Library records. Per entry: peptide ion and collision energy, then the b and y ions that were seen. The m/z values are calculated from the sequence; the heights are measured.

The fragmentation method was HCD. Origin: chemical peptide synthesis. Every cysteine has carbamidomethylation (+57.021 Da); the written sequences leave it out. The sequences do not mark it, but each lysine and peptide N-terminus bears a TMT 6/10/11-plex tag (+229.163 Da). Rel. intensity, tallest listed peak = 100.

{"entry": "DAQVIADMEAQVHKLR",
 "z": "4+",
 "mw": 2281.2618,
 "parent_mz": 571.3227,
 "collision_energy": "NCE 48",
 "ions": [[175.119, 16, "y1"], [288.203, 4, "y2"], [345.197, 24, "b1"], [391.764, 5, "y4++"], [416.234, 34, "b2"], [441.298, 3, "y5++"], [505.327, 2, "y6++"], [540.846, 10, "y7++"], [544.293, 100, "b3"], [605.367, 5, "y8++"], [643.361, 37, "b4"], [645.461, 3, "y3"], [670.887, 8, "y9++"], [728.401, 4, "y10++"], [756.445, 1, "b5"], [763.919, 5, "y11++"], [782.520, 5, "y4"], [881.588, 3, "y5"], [942.509, 1, "b7"], [1009.647, 2, "y6"], [1080.684, 2, "y7"], [1209.727, 1, "y8"]]}

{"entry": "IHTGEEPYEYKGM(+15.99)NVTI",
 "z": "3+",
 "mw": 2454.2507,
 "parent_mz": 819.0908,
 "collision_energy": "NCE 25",
 "ions": [[233.150, 26, "y2"], [384.216, 6, "b5++"], [448.737, 46, "b6++"], [480.313, 7, "b2"], [497.264, 26, "b7++"], [578.795, 29, "b8++"], [581.361, 7, "b3"], [643.317, 65, "b9++"], [650.318, 11, "y6"], [724.848, 17, "b10++"], [731.876, 7, "y10++"], [767.425, 17, "b5"], [780.402, 25, "y11++"], [896.468, 54, "b6"], [903.477, 100, "b11++"], [1005.506, 30, "b13++"], [1062.527, 22, "b14++"], [1112.061, 30, "b15++"], [1170.639, 18, "y8"], [1285.626, 10, "b9"], [1299.682, 11, "y9"]]}

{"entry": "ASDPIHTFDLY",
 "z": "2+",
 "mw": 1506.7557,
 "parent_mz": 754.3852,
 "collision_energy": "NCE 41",
 "ions": [[182.081, 2, "y1"], [301.207, 6, "b1"], [388.239, 7, "b2"], [425.735, 8, "b6++"], [476.258, 5, "b7++"], [503.266, 100, "b3"], [600.319, 35, "b4"], [607.306, 4, "b9++"], [713.403, 70, "b5"], [850.462, 2, "b6"]]}

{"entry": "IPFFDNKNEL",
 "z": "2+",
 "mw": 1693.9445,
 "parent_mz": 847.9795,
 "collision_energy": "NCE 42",
 "ions": [[343.254, 100, "b1"], [440.307, 4, "b2"], [587.375, 7, "b3"], [732.445, 14, "y4"], [846.488, 32, "y5"], [849.471, 9, "b5"], [961.515, 12, "y6"], [963.514, 2, "b6"], [1108.584, 10, "y7"], [1255.652, 6, "y8"], [1352.705, 21, "y9"]]}

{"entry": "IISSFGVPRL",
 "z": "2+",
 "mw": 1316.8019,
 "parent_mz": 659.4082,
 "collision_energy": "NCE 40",
 "ions": [[271.176, 35, "y5++"], [343.254, 91, "b1"], [385.256, 33, "y3"], [456.338, 41, "b2"], [541.346, 13, "y5"], [543.370, 18, "b3"], [593.861, 9, "b9++"], [630.402, 35, "b4"], [688.414, 10, "y6"], [775.446, 10, "y7"], [777.471, 23, "b5"], [834.492, 100, "b6"], [862.478, 68, "y8"], [933.561, 26, "b7"], [975.562, 61, "y9"]]}